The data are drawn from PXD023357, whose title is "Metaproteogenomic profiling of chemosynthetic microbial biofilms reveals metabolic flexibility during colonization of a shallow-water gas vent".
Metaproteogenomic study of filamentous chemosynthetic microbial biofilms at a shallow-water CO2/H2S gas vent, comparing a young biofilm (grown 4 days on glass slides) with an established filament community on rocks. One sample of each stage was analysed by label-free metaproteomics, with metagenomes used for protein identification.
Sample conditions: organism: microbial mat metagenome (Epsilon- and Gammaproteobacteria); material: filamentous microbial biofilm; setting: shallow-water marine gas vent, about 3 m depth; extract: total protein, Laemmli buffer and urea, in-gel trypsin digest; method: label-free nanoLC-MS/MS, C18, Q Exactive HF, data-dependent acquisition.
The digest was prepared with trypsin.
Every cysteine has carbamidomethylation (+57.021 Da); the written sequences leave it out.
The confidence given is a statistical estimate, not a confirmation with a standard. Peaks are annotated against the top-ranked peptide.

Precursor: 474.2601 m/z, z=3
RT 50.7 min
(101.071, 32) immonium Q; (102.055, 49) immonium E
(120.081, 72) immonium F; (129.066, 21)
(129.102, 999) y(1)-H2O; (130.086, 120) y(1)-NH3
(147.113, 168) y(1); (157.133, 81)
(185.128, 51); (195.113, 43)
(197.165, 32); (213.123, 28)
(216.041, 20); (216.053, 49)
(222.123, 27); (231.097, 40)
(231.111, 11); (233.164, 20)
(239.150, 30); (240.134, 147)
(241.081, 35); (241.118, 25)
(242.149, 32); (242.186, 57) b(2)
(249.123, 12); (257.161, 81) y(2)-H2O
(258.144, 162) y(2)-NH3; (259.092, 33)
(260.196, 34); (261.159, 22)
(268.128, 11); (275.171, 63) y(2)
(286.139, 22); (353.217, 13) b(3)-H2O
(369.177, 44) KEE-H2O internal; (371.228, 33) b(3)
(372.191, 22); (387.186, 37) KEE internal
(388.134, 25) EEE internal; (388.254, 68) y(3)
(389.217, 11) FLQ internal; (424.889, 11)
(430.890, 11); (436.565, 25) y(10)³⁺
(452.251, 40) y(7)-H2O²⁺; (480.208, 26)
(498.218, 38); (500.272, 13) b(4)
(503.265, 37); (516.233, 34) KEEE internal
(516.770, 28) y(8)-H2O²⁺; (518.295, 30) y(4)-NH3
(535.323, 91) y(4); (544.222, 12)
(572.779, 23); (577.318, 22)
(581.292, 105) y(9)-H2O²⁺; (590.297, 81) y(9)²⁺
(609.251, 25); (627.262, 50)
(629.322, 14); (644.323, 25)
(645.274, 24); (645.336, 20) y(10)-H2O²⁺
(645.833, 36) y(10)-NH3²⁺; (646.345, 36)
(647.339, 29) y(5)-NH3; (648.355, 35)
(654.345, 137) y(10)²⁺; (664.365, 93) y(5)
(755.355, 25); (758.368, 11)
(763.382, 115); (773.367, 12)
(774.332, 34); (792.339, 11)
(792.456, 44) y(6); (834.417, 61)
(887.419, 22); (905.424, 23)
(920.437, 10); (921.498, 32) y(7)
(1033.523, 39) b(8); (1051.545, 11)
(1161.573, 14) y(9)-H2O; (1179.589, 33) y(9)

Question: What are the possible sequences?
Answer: LKEEEKEFLQK
Confidence: confident
Also possible: none found